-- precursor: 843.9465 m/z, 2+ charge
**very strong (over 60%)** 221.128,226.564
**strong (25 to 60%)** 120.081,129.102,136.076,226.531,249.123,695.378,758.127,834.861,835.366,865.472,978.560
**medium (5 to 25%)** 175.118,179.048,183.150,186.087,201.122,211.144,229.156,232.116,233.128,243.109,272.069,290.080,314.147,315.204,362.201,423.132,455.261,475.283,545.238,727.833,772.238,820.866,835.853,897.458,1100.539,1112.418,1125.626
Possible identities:
1. TFANQFLGIGYINTK 0.99
PTMs: none
Error: +0.4 ppm
Backbone bonds with an ion: 7 of 14
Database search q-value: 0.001
Protein: SAM-dependent methyltransferase (Ferpe_0868, H9UBT9)
Position in protein: 47-61
Organism: Fervidobacterium pennivorans
Precursor neutral mass: 1685.878 Da
Stretches of unproven order: T1-F2, A3-Q5, G8-I9, G10-Y11, N13-K15
Assignments: a2 (221.13); y8 (865.47); immonium F (120.08); y6 (695.38); b2 (249.12); y9 (978.56); immonium Y (136.08); y1-H2O (129.10); y3 (362.20); y10 (1125.63); b5-NH3 (545.24); y4 (475.28); internal ANQ (314.15); internal NQ (243.11); internal AN (186.09)

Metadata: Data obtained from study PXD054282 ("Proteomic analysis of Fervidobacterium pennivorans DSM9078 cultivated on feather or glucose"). Taxon: Fervidobacterium pennivorans DSM 9078. Conditions of this sample: strain: DSM 9078; genome: CP003260. Enzymatic digestion was performed using trypsin. The peptides were measured on Orbitrap Exploris 480.